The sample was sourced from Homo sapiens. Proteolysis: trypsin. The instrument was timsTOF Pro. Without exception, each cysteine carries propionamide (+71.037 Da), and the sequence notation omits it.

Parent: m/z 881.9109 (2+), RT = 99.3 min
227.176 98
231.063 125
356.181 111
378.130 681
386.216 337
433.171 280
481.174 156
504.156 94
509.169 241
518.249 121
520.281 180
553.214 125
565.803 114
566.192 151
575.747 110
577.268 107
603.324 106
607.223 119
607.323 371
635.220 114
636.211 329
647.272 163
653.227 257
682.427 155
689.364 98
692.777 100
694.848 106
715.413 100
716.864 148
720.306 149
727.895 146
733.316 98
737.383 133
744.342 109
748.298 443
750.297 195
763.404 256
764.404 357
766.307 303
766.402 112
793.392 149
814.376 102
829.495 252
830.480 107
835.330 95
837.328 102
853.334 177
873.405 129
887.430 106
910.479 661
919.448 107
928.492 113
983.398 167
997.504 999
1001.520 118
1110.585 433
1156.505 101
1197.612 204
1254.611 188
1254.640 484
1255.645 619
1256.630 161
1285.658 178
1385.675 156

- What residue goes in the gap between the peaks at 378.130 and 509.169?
  The residue mass of methionine (M) is 131.040, which matches the gap of 131.039.

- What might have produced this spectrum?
  * N[+0.9840]DFMGSLSFGVSELMK, 0.99

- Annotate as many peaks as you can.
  {"y9": 997.504, "b3": 378.130, "y8": 910.479, "y12 13C": 1255.645, "y12": 1254.640, "b7-H2O": 748.298, "y10": 1110.585, "y5": 607.323, "b7": 766.307, "b6": 653.227, "y7": 763.404, "b4": 509.169, "y11": 1197.612, "y4": 520.281, "b8": 853.334, "b9-NH3": 983.398, "a4": 481.174, "y13": 1385.675, "b5": 566.192, "precursor-NH3²⁺": 873.405, "b2": 231.063, "b6-H2O": 635.220, "b11": 1156.505, "y6-NH3": 689.364, "b8-H2O": 835.330}

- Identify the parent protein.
  Protein kinase C alpha type (PRKCA, P17252), residues 253 to 268.

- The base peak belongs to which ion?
  At m/z 997.504 the ion is y9, which denotes the last 9 residues (SFGVSELMK), charge 1+.

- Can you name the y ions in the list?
  y4, y5, y7, y8, y9, y10, y11, y12 and y13.